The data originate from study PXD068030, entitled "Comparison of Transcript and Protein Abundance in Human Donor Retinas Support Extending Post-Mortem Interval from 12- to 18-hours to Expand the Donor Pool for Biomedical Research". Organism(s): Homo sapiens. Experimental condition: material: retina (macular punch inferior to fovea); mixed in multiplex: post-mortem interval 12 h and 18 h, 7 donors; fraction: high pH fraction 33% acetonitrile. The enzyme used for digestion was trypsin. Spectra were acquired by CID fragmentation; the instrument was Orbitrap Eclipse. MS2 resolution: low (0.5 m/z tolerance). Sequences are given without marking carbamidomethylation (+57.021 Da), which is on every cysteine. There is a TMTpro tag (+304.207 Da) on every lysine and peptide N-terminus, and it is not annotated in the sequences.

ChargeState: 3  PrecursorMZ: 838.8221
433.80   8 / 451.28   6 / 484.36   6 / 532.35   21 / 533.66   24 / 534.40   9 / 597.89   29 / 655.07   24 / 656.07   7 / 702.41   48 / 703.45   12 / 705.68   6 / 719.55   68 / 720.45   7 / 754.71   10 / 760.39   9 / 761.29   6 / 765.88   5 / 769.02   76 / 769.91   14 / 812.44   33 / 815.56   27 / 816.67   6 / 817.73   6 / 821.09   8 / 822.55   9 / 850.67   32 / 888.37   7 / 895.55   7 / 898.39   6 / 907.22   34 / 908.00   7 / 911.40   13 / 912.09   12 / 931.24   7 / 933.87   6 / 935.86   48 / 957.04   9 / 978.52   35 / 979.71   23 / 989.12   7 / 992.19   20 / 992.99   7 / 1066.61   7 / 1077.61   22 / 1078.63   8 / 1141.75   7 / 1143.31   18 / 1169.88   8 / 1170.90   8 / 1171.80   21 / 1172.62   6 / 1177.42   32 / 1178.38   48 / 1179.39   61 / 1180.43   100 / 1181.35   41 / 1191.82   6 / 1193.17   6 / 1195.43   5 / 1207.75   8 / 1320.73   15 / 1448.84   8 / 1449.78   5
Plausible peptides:
1. KETVQNEVYLGLPIFR, confident
Elemental formula: C104[13C]14H190N24[15N]4O31 | Mass error: -2.3 ppm | Share of listed intensity explained: 49% | Bond coverage: 11 of 15 | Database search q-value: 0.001 | From protein: Splicing factor YJU2 (YJU2, Q9BW85) | Location: 60-75 | Taxon: Homo sapiens
Fragment assignments:
ion	m/z
b2++	433.80
b3++	484.36
y4+	532.35
b5++	597.89
b6++	655.07
y6+	702.41
y6+ isotope	703.45
b7++	719.55
b8-NH3++ or b8-H2O++	760.39
b8++	769.02
y7+	815.56
y7+ isotope	816.67
b9++	850.67
b10++	907.22
b11++	935.86
y8+	978.52
y8+ isotope	979.71
b12++	992.19
b4+	1066.61
y9+	1077.61
y9+ isotope	1078.63
y11+	1320.73
y12+	1448.84
y12+ isotope	1449.78